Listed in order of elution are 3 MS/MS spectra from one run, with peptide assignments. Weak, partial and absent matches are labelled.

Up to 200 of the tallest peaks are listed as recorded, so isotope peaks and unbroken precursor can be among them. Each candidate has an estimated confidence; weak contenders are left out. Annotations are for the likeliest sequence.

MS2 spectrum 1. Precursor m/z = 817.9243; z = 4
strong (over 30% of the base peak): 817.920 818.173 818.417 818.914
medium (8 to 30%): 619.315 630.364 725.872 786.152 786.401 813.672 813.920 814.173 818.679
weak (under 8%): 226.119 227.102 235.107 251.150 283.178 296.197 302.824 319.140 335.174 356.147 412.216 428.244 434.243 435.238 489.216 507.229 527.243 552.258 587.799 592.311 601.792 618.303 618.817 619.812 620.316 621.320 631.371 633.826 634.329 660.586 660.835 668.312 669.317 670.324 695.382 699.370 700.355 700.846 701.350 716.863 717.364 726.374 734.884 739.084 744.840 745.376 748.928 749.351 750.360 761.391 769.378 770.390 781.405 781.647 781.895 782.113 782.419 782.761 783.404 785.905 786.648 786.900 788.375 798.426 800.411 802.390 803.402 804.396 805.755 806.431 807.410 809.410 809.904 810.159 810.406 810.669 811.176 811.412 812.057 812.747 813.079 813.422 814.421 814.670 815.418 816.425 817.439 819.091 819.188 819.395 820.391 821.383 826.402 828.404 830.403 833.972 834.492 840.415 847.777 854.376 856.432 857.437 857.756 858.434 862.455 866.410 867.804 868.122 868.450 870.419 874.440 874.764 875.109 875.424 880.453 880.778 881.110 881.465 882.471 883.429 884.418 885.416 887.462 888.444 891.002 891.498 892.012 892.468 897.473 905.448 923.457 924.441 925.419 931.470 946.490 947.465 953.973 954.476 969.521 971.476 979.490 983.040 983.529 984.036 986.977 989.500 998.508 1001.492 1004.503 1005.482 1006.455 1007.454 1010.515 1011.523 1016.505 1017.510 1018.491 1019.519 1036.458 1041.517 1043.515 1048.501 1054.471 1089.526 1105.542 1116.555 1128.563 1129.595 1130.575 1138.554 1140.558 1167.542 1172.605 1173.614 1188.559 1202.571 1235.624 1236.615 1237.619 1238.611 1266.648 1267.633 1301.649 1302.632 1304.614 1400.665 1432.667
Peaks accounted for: y3 335.174; y4 434.243; y6 630.364; y8 854.376; y9 925.419; y10 1054.471; y11 1167.542; y12 1304.614; y14^2 744.840; y19^2 986.977; y20^2 1043.515; y24^3 857.437; b6 699.370; b7^2 428.244; b8 969.521; b13^2 748.928; b15^2 833.972; b16^2 891.002; b18^2 983.040; b20^3 739.084; b24^3 880.453; b29^3 1041.517; y10-18 1036.458; parent-18^4 813.422; parent-17^4 813.672; parent^4 817.920; int. PVV 296.197; int. PSHL 435.238; y6+i 631.371; parent-17^4+i 813.920; parent-17^4+2i 814.173; parent-17^4+3i 814.421; parent^4+i 818.173; parent^4+2i 818.417; b16^2+i 891.498
Best hit: INRVTDRNITLSLVANPSHLEAADPVVMGK, carrying a calcium ion in place of two protons (+37.947 Da) at an undetermined site
Probability: 40%

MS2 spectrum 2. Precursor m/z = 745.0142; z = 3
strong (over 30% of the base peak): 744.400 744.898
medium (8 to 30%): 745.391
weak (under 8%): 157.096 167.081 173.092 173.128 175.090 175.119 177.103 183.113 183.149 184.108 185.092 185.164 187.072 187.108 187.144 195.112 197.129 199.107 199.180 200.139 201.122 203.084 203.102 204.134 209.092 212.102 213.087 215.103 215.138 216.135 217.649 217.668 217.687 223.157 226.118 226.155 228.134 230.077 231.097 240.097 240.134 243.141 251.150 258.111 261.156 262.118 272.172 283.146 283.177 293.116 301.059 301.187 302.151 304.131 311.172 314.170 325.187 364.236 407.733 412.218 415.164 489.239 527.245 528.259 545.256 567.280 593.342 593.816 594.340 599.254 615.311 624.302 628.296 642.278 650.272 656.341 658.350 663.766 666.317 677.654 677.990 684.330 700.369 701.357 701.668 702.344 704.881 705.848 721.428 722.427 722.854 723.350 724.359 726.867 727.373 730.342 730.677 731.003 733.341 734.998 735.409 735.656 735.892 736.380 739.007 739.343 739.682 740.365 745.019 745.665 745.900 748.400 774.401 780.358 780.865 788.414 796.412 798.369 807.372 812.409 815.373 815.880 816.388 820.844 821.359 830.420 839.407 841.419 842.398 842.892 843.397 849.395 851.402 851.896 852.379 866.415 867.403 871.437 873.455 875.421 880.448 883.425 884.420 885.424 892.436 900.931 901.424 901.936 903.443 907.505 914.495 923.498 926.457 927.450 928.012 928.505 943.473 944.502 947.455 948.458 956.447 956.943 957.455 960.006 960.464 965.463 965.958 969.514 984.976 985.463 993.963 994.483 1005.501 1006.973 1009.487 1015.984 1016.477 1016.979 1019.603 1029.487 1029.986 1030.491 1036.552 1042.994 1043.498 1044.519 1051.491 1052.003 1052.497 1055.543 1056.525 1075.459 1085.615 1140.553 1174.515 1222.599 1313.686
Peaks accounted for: y1 175.119; y5 593.342; y6 721.428; y7 907.505; y8 1036.552; y12^2 722.854; y13^2 780.358; y14^2 815.880; y15^2 851.402; y16^2 900.931; y17^2 965.463; y18^2 1015.984; y18^3 677.654; y19^2 1051.491; b2 203.084; b3 304.131; b15^2 820.844; y14-17^2 807.372; y15-18^2 842.398; y16-17^2 892.436; y17-18^2 956.447; y18-18^2 1006.973; y19-17^2 1042.994; b4-18 415.164; a2 175.090; parent-18^3 739.007; parent-17^3 739.343; y5+i 594.340; y18^3+i 677.990; y6+i 722.427; y12^2+i 723.350; parent-17^3+i 739.682; y13^2+i 780.865; y14^2+i 816.388; y15-18^2+i 842.892; y15-18^2+2i 843.397; y15^2+i 851.896; y17-18^2+i 956.943; y17^2+i 965.958; y18^2+i 1016.477; y18^2+2i 1016.979; y19-17^2+i 1043.498
Best hit: MATEVAADALGEEWKGYVVR with a calcium ion in place of two protons (+37.947 Da); the site is not settled
Probability: 90%
Protein's organism: Mus musculus

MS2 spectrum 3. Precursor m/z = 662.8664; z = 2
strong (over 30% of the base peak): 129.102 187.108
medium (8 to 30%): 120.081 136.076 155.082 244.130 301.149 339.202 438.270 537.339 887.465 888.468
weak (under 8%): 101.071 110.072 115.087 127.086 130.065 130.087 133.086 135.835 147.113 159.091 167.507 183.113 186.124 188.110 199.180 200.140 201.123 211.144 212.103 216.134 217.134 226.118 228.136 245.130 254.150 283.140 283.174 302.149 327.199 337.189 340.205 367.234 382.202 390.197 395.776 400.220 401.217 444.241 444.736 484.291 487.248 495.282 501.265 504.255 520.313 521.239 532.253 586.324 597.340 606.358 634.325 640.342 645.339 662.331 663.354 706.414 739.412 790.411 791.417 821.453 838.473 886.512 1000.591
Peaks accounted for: y2 187.108; y3 244.130; y4 301.149; y5 400.220; y6 487.248; y7 586.324; b2 155.082; b3 302.149; b6 640.342; b7 739.412; b8 838.473; y3-18 226.118; y4-18 283.140; b8-17 821.453; a2 127.086; int. QV-28 200.140; int. PL 211.144; int. GGP 212.103; int. PF-28 217.134; int. QV 228.136; int. PF 245.130; int. PLQ 339.202; int. PLQV 438.270; int. PLQVV 537.339; immonium Q 101.071; immonium F 120.081; y2+i 188.110; int. PLQ+i 340.205
Best hit: GPFPLQVVSVGGPA
Probability: 99%
Protein's organism: Mus musculus

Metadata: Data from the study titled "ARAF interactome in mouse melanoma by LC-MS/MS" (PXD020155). In terms of species, the sample is from Mus musculus. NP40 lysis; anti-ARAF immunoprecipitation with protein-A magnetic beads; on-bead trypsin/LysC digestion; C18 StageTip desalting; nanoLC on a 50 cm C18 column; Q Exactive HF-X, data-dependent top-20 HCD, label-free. Experimental condition: strain: NRAS-mutated mouse melanoma cells; material: cultured melanoma cells; medium: HAM F-12 with 10% fetal bovine serum; extract: anti-ARAF immunoprecipitation, on-bead tryptic digest. Digestion enzyme: trypsin. Data were collected with HCD fragmentation on Q Exactive HF-X.